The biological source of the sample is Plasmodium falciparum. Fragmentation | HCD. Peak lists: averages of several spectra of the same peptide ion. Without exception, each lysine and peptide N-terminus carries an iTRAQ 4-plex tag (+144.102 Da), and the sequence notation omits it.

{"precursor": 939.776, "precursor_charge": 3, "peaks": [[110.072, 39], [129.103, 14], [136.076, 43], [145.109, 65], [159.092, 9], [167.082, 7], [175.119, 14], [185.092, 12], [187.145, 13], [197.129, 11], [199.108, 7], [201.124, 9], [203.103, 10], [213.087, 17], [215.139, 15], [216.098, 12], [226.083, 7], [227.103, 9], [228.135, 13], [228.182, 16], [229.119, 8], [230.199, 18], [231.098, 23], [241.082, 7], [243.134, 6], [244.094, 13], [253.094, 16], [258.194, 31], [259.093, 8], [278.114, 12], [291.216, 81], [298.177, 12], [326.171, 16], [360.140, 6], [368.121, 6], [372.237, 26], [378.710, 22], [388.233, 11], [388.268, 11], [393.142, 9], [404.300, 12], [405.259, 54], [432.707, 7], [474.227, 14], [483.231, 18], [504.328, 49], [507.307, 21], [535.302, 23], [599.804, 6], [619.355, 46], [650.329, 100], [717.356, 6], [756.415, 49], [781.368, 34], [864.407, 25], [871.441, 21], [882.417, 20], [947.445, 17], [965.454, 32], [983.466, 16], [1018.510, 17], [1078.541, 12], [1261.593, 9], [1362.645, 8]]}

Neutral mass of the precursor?
In daltons, 2816.306, from (m/z − 1.00728) × 3.

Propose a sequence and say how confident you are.
LNYDMTTITEETNEFDHDVNK
ID confidence: high
Other contenders: -

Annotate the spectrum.
* 110.072 = imm H
* 136.076 = imm Y
* 145.109 = intact tag
* 185.092 = internal TT-H2O
* 187.145 = internal TI-CO
* 197.129 = internal TI-H2O
* 203.103 = internal TT
* 213.087 = internal TE-H2O
* 215.139 = internal TI
* 216.098 = internal TN
* 226.083 = internal NE-H2O
* 230.199 = a1
* 231.098 = internal TE
* 241.082 = internal EE-H2O
* 244.094 = internal NE
* 253.094 = internal DH
* 258.194 = b1
* 259.093 = internal EE
* 278.114 = internal NY
* 291.216 = y1
* 360.140 = internal TEE
* 368.121 = internal DHD
* 372.237 = b2
* 378.710 = y5(2+)
* 388.233 = y2-NH3
* 393.142 = internal NYD
* 405.259 = y2
* 504.328 = y3
* 507.307 = a3
* 535.302 = b3
* 619.355 = y4
* 650.329 = b4
* 756.415 = y5
* 781.368 = b5
* 864.407 = b6-H2O
* 871.441 = y6
* 882.417 = b6
* 965.454 = b7-H2O
* 983.466 = b7
* 1018.510 = y7
* 1078.541 = b8-H2O
* 1261.593 = y9
* 1362.645 = y10